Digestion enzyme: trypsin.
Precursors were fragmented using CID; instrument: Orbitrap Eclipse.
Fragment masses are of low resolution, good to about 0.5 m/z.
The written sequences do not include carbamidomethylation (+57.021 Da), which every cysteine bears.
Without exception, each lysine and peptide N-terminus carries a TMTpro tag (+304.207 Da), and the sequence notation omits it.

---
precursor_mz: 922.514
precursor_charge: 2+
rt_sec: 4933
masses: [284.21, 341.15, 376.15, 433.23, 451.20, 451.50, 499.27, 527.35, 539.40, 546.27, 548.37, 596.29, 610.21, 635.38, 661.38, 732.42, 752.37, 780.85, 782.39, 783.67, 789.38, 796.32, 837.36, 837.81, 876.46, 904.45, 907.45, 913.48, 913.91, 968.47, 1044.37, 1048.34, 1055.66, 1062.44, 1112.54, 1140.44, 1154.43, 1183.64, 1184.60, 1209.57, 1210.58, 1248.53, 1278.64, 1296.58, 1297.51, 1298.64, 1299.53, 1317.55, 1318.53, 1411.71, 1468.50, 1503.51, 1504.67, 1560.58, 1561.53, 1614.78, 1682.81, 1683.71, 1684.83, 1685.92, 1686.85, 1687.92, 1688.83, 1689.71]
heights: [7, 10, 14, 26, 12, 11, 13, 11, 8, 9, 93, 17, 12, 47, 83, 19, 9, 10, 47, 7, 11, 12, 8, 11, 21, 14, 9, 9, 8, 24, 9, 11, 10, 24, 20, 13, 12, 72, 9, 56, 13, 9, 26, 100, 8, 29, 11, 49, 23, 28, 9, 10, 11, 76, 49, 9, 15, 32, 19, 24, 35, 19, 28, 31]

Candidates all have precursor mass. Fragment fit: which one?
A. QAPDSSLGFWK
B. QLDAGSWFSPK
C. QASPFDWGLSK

B, which is QLDAGSWFSPK.

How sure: secure, 99%
Fragment annotation:
  433.23 b1
  451.20 y1
  546.27 b2
  548.37 y2
  635.38 y3
  661.38 b3
  732.42 b4
  782.39 y4
  789.38 b5
  876.46 b6
  913.48 parent-H2O^2
  968.47 y5
  1055.66 y6
  1062.44 b7
  1112.54 y7
  1183.64 y8
  1184.60 y8+i
  1209.57 b8
  1210.58 b8+i
  1278.64 b9-H2O
  1296.58 b9
  1297.51 b9+i
  1298.64 y9
  1299.53 y9+i
  1411.71 y10